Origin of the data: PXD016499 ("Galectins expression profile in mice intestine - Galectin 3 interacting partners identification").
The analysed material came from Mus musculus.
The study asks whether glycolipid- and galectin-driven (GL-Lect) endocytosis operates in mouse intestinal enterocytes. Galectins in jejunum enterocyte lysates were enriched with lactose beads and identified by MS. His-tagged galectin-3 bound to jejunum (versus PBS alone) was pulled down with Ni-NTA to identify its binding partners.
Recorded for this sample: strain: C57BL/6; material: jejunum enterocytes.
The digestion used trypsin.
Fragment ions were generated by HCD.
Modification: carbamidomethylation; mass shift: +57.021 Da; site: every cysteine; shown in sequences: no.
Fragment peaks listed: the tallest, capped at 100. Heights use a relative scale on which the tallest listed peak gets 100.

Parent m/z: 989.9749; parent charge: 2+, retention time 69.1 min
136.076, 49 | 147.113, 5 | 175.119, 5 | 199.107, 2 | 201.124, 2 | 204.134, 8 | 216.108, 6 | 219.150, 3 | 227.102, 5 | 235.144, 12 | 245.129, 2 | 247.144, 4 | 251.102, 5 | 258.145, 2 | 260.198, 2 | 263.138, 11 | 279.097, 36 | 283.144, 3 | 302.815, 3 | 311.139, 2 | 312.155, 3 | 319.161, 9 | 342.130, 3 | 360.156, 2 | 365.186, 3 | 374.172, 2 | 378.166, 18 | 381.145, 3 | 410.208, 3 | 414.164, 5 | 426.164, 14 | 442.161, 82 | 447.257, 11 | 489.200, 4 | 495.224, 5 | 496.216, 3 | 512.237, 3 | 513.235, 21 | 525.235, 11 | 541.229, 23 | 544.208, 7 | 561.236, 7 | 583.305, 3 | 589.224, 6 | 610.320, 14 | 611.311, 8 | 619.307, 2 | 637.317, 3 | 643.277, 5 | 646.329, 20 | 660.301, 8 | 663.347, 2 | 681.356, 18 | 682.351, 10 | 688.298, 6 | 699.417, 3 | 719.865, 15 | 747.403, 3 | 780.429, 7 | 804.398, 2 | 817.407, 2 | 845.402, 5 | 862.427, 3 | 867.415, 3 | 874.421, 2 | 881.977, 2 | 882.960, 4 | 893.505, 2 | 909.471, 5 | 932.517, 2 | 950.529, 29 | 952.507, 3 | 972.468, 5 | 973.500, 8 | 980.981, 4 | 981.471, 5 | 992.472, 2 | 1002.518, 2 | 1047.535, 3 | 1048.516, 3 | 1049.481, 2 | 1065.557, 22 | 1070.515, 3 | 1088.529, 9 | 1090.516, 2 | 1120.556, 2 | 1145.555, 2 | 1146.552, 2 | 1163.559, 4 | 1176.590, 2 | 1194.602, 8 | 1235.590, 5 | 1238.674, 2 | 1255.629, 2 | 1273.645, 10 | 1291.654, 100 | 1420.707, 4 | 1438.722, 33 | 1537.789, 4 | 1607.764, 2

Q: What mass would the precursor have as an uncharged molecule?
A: 1977.935 Da = 2 × (m/z − 1.00728).

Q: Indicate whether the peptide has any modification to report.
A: Yes, record deamidation on N8.

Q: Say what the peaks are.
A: 1291.654 y12; 442.161 b3; 136.076 Y immonium; 279.097 b2; 1438.722 y13; 950.529 y9; 541.229 b4; 1065.557 y10; 513.235 a4; 646.329 y12++; 681.356 y6; 378.166 internal DYV; 719.865 y13++; 610.320 y5; 235.144 internal YV-CO; 525.235 internal DYVF; 447.257 y4; 263.138 internal YV; 1273.645 y12-H2O; 319.161 y3; 660.301 a5; 204.134 y2; 1194.602 y11; 780.429 y7; 688.298 b5; 147.113 y1; 414.164 a3; 251.102 a2; 227.102 internal PE; 1537.789 y14; 1420.707 y13-H2O; 489.200 internal FPEN(+0.98); 247.144 internal VF; 219.150 internal VF-CO; 512.237 internal PEN(+0.98)GL; 342.130 internal PEN(+0.98); 410.208 internal YVF; 245.129 internal FP; 893.505 y8; 374.172 internal FPE; 663.347 y6-H2O; 1176.590 y11-H2O; 199.107 internal PE-CO; 932.517 y9-H2O

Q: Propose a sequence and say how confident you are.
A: YDYVFPEN(+0.98)GLVAYKDGK
Reliability: confident
Other possibilities: n/a

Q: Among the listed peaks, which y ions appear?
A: y1, y2, y3, y4, y5, y6, y7, y8, y9, y10, y11, y12, y13 and y14.

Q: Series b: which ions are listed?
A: b2, b3, b4 and b5.

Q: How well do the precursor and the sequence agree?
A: Expected m/z 989.9753; deviation -0.4 ppm.